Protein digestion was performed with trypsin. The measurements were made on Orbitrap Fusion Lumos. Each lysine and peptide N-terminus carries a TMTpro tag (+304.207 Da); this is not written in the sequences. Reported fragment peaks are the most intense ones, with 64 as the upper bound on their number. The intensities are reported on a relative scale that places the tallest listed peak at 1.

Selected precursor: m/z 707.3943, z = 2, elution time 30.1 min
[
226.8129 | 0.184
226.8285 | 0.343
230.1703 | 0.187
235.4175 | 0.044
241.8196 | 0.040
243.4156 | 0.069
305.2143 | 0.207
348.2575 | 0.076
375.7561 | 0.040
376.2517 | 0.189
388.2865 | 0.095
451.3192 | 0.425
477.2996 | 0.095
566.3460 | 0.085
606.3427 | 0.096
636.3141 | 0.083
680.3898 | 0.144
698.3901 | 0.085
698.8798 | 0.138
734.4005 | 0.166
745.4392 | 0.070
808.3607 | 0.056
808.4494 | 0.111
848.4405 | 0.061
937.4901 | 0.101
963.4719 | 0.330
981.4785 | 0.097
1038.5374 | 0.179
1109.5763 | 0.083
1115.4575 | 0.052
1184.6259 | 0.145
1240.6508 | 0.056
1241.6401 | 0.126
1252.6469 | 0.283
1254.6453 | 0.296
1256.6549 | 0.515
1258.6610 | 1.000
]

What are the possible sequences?
ATEQNDK (firm, 99%)

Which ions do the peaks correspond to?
[(305.2143, "whole tag"), (348.2575, "a1+"), (376.2517, "b1+"), (451.3192, "y1+"), (477.2996, "b2+"), (566.3460, "y2+"), (606.3427, "b3+"), (680.3898, "y3+"), (698.3901, "p-H2O++"), (698.8798, "p-NH3++"), (734.4005, "b4+"), (808.4494, "y4+"), (848.4405, "b5+"), (937.4901, "y5+"), (963.4719, "b6+"), (1038.5374, "y6+")]